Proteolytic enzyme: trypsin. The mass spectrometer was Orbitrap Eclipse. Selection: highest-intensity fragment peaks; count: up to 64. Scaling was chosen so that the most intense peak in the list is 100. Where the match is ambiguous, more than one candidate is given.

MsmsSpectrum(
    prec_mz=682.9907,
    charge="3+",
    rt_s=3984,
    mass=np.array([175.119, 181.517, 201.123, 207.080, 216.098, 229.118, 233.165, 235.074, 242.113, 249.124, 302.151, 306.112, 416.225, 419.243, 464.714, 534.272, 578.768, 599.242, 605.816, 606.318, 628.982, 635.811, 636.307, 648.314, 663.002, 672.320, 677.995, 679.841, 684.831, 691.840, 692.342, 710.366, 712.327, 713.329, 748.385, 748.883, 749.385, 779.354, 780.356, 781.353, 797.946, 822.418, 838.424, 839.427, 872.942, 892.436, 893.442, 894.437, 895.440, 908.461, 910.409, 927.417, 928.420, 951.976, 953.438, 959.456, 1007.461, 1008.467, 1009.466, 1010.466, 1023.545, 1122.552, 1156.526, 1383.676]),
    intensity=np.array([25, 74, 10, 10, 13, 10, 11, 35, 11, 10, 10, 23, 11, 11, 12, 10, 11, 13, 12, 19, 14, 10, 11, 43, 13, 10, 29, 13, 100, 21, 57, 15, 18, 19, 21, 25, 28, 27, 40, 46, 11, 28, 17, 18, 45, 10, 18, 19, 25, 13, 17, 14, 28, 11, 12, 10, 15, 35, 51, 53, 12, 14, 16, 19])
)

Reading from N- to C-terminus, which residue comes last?
R, arginine.

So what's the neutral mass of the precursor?
The neutral mass is 2045.950 Da, from (m/z − 1.00728) × 3.

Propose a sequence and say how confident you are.
DTHSTGLSQIDIMNDMLR
Reliability: high, 99%

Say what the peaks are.
b8-H2O (781.353) | y5 (648.314) | b17-NH3++ (928.420) | y6 (779.354) | y1 (175.119) | b7 (712.327) | y8 (1007.461) | b9 (927.417) | b6 (599.242) | y3 (419.243) | y7 (892.436) | y4 (534.272)